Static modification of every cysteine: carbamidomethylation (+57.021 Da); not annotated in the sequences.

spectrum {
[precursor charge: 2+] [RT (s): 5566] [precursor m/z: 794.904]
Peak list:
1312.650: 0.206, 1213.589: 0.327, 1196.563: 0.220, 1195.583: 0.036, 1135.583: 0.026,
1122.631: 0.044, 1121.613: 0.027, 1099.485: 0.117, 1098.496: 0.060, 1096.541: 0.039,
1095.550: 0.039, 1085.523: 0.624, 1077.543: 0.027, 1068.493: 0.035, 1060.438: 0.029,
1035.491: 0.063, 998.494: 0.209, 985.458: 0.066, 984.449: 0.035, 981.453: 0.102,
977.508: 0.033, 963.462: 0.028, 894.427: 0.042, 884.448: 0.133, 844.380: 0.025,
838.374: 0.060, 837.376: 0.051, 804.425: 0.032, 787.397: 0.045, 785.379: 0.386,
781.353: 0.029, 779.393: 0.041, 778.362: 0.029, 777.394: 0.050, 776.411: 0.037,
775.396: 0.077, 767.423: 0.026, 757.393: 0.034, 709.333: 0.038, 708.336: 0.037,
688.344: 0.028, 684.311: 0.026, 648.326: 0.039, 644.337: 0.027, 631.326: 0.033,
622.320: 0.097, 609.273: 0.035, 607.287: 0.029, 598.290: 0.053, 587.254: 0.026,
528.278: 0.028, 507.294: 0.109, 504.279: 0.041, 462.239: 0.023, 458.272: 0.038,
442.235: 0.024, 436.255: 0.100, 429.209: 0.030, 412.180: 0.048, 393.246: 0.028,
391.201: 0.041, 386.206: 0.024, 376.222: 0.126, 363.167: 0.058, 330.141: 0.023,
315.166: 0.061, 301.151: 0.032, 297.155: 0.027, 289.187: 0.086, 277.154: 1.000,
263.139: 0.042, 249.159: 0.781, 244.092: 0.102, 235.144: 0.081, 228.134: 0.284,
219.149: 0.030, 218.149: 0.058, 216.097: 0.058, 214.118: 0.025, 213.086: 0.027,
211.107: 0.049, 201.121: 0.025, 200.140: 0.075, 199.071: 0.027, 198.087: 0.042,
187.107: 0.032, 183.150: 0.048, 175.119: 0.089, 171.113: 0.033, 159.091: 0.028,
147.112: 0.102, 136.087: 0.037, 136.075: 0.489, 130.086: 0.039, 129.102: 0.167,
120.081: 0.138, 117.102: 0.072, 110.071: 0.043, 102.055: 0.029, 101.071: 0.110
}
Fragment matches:
immonium Q 101.071
immonium F 120.081
y1-H2O 129.102
y1-NH3 130.086
immonium Y 136.075
y1 147.112
int. QS-H2O 198.087
y2-H2O 200.140
y2-NH3 201.121
int. NV 214.118
int. QS 216.097
y2 218.149
int. VQ 228.134
int. YV-CO 235.144
a2 249.159
int. YV 263.139
b2 277.154
y3 289.187
int. VQS-H2O 297.155
int. SNV 301.151
int. VQS 315.166
int. QSN 330.141
b3 376.222
int. VQSN 429.209
y4 436.255
b4 504.279
y5 507.294
y11-H2O 2+ 598.290
y11 2+ 607.287
y6 622.320
y7 785.379
b7-NH3 787.397
b7 804.425
y8 884.448
y9-NH3 981.453
y9 998.494
y10-NH3 1068.493
y10 1085.523
y11-H2O 1195.583
y11-NH3 1196.563
y11 1213.589
y12 1312.650
Ranking:
1. LYVQSNVYDAFAAK, probability 99%
Modifications: none | Intensity explained: 74% | Stretches of unproven order: L1-Y2

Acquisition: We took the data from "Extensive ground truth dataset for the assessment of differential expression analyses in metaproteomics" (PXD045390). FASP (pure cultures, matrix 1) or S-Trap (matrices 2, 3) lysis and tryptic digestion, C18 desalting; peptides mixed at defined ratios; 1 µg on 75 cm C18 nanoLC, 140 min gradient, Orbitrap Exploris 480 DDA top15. The enzyme used for digestion was trypsin. Acquisition details: instrument Orbitrap Exploris 480, fragmentation HCD.